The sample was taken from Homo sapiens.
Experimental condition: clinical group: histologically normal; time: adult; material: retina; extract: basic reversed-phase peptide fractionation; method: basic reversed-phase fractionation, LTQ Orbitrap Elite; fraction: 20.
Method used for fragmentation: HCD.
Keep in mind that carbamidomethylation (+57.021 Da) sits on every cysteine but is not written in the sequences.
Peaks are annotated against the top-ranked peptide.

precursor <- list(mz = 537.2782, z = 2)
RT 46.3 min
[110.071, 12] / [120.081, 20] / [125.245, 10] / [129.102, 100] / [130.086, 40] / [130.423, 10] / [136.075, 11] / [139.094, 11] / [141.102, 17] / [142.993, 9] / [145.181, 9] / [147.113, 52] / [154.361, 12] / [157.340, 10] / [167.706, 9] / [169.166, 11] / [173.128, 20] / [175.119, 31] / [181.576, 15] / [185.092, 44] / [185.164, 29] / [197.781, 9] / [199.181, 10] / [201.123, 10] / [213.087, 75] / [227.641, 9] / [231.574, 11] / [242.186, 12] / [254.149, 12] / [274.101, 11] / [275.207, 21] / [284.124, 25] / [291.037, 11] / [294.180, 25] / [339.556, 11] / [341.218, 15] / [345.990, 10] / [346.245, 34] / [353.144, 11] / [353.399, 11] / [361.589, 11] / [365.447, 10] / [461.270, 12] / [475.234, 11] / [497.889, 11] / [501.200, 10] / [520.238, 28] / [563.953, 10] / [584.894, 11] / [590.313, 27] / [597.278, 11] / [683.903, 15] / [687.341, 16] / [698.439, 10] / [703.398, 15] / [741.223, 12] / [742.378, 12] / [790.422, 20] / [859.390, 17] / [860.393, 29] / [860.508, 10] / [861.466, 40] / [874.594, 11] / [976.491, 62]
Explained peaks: 129.102 y1-H2O | 130.086 y1-NH3 | 147.113 y1 | 185.092 a2 | 213.087 b2 | 274.101 internal DAS | 275.207 y2 | 284.124 b3 | 346.245 y3 | 353.144 b4-H2O | 461.270 y4 | 590.313 y5 | 703.398 y6 | 790.422 y7 | 861.466 y8 | 976.491 y9
Ranked matches:
- PDASLEDAKK	0.99
PTMs: none | Formula: C45H76N12O18 | Precursor mass error: +1.7 ppm | Share of listed intensity explained: 48% | Backbone bonds with an ion: 9 of 9 | Protein match: Parkinson disease protein 7 (PARK7, Q99497) | Organism: Homo sapiens